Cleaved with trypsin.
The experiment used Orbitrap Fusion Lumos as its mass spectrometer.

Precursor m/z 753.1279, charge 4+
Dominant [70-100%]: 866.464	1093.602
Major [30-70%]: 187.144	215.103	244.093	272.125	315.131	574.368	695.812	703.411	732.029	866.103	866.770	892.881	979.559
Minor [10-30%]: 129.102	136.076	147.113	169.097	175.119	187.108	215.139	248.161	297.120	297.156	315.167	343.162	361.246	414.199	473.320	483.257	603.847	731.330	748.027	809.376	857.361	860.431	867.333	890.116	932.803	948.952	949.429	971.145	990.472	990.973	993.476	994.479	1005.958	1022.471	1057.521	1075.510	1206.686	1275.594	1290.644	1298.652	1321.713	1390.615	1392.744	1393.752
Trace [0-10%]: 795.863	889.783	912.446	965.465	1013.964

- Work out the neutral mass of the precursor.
  The calculation (m/z − 1.00728) × 4 returns 3008.482 Da.

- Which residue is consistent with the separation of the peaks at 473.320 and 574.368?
  The peaks are 101.048 apart, matching threonine (T) with residue mass 101.048.

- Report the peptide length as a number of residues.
  The peptide is 28 residues long.

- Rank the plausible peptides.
  VDGAAPTGNIKN(deam)DAYEADINLYETGLKR, probability 0.90

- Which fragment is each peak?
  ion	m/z
y1	175.12
y4	473.32
y5	574.37
y6	703.41
y8	979.56
y9	1093.60
y10	1206.69
y10^2	603.85
y11	1321.71
y12	1392.74
y17^2	993.48
y18^2	1057.52
y23^2	1298.65
y23^3	866.10
y24^3	889.78
b2	215.10
b3	272.13
b4	343.16
b5	414.20
b16^2	809.38
a2	187.11
a4	315.17
int(AP)	169.10
int(DGA)	244.09
int(GAAP)	297.16
int(DGAA)	315.13
int(PTGNI)	483.26
Y immonium	136.08
y24^3 M+1	890.12
y12 M+1	1393.75

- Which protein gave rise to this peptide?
  CARDB domain-containing protein (CLI71_04450, A0A2A6EHC5), residues 304 to 331 (other genes whose proteins hold it: 1).

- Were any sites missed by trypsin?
  2, on the C-terminal side of K11 and K27.